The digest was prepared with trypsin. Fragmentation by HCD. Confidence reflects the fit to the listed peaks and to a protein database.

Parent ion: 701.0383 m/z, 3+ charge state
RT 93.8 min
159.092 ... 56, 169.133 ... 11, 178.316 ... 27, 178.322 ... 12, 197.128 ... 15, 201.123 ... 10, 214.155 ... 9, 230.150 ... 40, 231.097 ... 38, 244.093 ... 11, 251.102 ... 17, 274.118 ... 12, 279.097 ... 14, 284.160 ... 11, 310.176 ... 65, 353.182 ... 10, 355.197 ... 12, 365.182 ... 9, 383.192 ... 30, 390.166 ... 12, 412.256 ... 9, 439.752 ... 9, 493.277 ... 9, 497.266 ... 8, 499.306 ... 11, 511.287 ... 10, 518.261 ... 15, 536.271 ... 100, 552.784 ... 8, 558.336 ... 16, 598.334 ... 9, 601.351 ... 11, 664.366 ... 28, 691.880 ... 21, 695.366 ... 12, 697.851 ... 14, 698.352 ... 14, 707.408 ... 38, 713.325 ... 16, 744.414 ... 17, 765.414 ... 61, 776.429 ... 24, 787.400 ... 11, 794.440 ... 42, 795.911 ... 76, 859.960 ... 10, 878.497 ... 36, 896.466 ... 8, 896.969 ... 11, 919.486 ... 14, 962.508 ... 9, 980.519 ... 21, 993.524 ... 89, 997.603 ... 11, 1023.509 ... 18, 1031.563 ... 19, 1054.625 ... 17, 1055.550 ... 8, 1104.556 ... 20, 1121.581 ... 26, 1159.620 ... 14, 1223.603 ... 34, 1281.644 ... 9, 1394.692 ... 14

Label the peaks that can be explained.
310.176: y2 +YK, 536.271: y4 +PE, 664.366: y5 +K, 765.414: y6 +T, 878.497: y7 +L, 439.752: y7(2+), 993.524: y8 +D, 497.266: y8(2+), 1121.581: y9 +Q, 1394.692: y11 +SW, 697.851: y11(2+), 795.911: y13(2+) +PV, 859.960: y14(2+) +K, 383.192: b4, 511.287: b5 +K, 707.408: b7 +PV, 794.440: b8 +S, 980.519: b9 +W, 1223.603: b11 +QD, 896.466: b16(2+), 518.261: y4-18, 1104.556: y9-17, 552.784: y9-17(2+), 787.400: y13-17(2+), 365.182: b4-18, 493.277: b5-18, 776.429: b8-18, 962.508: b9-18, 355.197: a4, 695.366: prec-17(3+), 169.133: int PV-28, 197.128: int PV, 230.150: int TK, 244.093: int QD, 274.118: int SW, 284.160: int PVS, 390.166: int PEY, 412.256: int KPVS, 713.325: int PVSWQD, 159.092: imm W, 698.352: y11(2+) M+1, 896.969: b16(2+) M+1

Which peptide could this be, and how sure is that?
(-17.03)-QGLTKPVSWQDLTKPEYK
Chance of being right: 99%
Alternatives: none found
Probably co-isolated: QLQSSLWGLGGVR, charge 2, m/z 700.89; its peaks: 558.336: y6, 744.414: y7, 1031.563: y10, 1159.620: y11